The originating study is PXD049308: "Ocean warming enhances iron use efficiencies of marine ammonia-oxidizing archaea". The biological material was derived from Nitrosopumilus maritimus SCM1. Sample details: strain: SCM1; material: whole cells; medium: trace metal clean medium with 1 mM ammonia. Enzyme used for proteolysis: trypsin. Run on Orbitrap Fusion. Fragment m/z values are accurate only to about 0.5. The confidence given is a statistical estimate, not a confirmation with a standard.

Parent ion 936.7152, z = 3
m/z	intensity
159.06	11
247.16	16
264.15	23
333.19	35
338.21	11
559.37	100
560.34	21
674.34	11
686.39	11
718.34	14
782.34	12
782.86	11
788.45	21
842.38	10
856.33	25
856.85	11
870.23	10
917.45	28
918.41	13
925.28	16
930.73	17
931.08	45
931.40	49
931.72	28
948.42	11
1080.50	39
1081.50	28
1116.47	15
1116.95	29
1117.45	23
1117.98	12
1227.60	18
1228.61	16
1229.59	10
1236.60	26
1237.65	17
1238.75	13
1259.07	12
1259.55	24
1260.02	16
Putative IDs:
1. QYYDEHEKEDDEFYENDPEWK [0.90]
Formula: C125H162N28O47; Precursor error: +3.2 ppm; Source protein: Uncharacterized protein (Nmar_0377, A9A574); Taxon: Nitrosopumilus maritimus; Observed mass: 2807.124 Da
Assigned peaks:
159.06	imm. W
264.15	a2
333.19	y2
559.37	y4
560.34	y4 13C
674.34	y5
782.34	b12-H2O++
788.45	y6
856.33	b13-NH3++ or b13-H2O++
917.45	y7
918.41	y7 13C
931.08	p-H2O+++
948.42	b7-NH3
1080.50	y8
1081.50	y8 13C
1116.47	b17-H2O++
1227.60	y9
1228.61	y9 13C
1259.07	y19++